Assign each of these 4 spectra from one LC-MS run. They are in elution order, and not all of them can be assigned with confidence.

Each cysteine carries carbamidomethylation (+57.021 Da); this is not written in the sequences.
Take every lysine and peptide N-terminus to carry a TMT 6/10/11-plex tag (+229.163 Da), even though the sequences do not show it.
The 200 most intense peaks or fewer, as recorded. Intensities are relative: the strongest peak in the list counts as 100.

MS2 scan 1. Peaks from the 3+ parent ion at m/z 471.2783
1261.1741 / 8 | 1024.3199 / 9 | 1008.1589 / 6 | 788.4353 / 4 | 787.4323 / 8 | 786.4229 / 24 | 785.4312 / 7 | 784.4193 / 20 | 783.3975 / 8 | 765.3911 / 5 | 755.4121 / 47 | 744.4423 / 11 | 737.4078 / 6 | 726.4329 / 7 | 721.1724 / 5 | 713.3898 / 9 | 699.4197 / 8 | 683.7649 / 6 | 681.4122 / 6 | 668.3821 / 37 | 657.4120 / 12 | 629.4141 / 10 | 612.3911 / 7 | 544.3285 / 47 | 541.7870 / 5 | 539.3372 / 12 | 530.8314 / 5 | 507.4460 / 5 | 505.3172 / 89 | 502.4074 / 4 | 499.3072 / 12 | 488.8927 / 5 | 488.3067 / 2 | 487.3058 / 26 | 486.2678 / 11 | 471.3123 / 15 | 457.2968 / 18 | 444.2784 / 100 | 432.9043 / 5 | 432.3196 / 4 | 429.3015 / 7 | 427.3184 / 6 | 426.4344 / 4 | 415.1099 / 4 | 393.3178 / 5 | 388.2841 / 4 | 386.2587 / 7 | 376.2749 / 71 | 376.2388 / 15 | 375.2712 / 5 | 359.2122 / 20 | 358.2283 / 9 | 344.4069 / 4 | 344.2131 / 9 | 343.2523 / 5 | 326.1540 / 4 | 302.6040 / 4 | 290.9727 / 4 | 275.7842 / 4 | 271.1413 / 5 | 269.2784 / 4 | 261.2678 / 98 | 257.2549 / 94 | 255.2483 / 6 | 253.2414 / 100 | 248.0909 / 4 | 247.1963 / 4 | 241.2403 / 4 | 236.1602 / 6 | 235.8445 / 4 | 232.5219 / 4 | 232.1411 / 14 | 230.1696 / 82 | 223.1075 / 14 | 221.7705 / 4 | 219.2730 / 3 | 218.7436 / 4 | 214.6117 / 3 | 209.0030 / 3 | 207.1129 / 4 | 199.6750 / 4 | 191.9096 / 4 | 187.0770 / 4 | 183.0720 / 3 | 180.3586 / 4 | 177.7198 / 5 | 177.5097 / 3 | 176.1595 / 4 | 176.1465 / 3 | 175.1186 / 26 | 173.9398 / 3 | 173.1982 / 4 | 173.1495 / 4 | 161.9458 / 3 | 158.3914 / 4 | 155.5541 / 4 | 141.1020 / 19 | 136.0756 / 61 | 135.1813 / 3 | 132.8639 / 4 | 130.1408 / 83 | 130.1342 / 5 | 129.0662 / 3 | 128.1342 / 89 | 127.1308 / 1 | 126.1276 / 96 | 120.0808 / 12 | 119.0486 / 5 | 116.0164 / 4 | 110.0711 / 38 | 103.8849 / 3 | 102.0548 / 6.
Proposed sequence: LNSLSEYK [about even, 45%] or LNSSLEYK [less likely, 25%]
The order of two neighbouring residues is in doubt.
Peak annotations (best match):
102.0548 imm. E
126.1276 reporter
127.1308 reporter
128.1342 reporter
130.1342 reporter
130.1408 reporter
136.0756 imm. Y
230.1696 whole tag
343.2523 b1
376.2749 y1
429.3015 a2
457.2968 b2
539.3372 y2
544.3285 b3
629.4141 a4
657.4120 b4
668.3821 y3
726.4329 b5-H2O
737.4078 y4-H2O
744.4423 b5
755.4121 y4

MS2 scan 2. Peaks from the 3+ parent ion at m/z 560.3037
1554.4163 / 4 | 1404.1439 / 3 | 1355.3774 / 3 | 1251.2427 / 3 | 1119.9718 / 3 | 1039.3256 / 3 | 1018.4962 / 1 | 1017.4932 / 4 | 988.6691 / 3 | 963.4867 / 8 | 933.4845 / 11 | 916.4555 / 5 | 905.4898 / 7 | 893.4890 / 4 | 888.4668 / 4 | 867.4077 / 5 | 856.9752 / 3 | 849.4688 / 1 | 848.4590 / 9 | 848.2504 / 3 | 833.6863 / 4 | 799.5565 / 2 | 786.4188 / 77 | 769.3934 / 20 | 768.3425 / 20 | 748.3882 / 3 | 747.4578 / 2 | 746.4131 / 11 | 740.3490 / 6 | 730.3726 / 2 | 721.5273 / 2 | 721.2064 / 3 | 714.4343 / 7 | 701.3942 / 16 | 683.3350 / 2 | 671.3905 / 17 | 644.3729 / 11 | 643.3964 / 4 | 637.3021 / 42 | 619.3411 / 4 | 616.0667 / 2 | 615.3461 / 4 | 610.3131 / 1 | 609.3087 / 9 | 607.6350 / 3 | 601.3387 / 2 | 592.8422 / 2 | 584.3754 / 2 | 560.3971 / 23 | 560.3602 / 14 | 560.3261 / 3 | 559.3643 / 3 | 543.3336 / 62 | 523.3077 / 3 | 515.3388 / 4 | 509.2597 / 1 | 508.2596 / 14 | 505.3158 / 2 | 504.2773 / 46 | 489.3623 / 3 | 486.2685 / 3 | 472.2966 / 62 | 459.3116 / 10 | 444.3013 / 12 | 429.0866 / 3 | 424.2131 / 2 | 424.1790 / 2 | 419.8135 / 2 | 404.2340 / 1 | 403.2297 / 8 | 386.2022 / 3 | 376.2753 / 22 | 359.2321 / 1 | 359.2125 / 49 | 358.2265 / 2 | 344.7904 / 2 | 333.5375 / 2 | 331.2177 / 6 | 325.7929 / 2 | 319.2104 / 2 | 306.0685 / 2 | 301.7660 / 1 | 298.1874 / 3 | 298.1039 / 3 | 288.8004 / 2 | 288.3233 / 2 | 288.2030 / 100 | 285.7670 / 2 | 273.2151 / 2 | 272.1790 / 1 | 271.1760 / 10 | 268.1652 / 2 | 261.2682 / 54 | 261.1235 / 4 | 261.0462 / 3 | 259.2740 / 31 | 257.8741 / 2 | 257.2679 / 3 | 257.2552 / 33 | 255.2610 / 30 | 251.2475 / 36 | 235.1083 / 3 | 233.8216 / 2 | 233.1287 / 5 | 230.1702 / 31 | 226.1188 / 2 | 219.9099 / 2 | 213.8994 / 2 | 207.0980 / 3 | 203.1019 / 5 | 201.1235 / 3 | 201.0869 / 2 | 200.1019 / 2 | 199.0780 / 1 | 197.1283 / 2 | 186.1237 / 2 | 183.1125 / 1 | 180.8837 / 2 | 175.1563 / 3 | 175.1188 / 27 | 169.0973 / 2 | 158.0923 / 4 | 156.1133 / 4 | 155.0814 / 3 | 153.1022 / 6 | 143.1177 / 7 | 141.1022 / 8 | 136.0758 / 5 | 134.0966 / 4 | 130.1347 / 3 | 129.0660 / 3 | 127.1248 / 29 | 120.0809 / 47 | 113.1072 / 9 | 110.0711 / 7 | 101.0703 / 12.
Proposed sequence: not identified

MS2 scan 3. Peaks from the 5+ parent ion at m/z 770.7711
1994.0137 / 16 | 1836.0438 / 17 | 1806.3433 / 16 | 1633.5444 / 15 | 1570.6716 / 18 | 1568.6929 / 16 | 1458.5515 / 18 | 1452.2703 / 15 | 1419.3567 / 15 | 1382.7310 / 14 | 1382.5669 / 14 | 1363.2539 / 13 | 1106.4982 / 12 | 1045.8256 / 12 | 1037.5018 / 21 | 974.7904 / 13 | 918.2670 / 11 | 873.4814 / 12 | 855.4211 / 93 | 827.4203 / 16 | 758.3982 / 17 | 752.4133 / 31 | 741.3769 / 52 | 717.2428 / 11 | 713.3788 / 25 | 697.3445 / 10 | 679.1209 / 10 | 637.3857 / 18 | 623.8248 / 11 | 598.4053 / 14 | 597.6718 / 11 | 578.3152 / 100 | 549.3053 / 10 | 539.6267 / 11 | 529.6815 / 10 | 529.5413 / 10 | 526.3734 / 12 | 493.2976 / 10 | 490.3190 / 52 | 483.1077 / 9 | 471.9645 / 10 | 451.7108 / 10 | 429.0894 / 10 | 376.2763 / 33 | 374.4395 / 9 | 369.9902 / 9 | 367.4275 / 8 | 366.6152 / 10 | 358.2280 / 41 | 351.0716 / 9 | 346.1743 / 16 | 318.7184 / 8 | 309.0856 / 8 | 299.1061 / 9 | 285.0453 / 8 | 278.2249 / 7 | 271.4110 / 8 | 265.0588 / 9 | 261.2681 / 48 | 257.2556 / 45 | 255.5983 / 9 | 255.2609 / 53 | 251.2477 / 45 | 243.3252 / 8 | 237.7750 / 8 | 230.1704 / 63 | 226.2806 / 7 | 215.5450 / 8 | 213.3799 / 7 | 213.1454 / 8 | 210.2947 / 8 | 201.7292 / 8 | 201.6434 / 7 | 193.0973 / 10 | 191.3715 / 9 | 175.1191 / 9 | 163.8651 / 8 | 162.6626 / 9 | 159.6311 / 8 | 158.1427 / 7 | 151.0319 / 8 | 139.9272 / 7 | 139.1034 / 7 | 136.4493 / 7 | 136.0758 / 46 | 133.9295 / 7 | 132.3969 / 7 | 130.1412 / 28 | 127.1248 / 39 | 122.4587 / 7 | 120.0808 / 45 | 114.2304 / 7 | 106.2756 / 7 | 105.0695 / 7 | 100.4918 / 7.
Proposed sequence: QYGYNPEDMEDFKHRDQEDLEDFNK [highly likely, 90%]
Peak annotations:
120.0808 imm. F
127.1248 reporter
130.1412 reporter
136.0758 imm. Y
230.1704 whole tag
358.2280 b1
376.2763 y1
490.3190 y2
493.2976 a2
578.3152 b3
637.3857 y3
713.3788 a4
717.2428 internal PEDMED
741.3769 b4
752.4133 y4
827.4203 a5
855.4211 b5

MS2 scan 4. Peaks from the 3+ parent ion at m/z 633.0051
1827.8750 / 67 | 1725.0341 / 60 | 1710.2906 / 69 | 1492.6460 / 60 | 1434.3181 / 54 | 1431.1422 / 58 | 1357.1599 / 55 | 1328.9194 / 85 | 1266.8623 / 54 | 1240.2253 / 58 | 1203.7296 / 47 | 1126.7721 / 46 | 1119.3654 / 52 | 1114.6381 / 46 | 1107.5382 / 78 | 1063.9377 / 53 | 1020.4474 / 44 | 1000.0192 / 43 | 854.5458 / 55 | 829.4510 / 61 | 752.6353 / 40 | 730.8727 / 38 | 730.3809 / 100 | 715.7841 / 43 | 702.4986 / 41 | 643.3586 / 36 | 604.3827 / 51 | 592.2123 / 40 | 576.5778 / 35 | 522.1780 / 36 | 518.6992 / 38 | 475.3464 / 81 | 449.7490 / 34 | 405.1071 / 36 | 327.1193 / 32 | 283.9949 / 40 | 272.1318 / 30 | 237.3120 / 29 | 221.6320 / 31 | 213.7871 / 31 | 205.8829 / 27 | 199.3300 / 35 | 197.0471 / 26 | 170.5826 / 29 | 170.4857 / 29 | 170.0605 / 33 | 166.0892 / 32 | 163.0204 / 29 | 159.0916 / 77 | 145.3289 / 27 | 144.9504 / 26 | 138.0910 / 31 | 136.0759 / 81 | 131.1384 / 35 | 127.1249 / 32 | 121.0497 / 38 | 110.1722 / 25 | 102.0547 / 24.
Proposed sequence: LEEEVYDWEVK [more likely than not, 65%]
Peak annotations:
102.0547 imm. E
127.1249 reporter
131.1384 reporter
136.0759 imm. Y
159.0916 imm. W
475.3464 y2
604.3827 y3
730.3809 b4
829.4510 b5
1107.5382 b7

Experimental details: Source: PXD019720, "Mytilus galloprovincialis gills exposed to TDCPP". Biological source: Mytilus galloprovincialis. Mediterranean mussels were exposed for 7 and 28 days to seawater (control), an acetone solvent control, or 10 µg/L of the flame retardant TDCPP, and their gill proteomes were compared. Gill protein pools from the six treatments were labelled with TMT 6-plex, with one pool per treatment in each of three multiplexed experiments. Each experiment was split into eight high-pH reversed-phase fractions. Sample conditions: run type: fraction series; material: gills; mixed conditions: control, solvent control (acetone) and TDCPP 10 µg/L at 7 and 28 days; extract: high pH reversed-phase peptide fraction; fraction: fraction 3. Peptides were produced with trypsin as the protease. Analysis was carried out on LTQ Orbitrap Elite.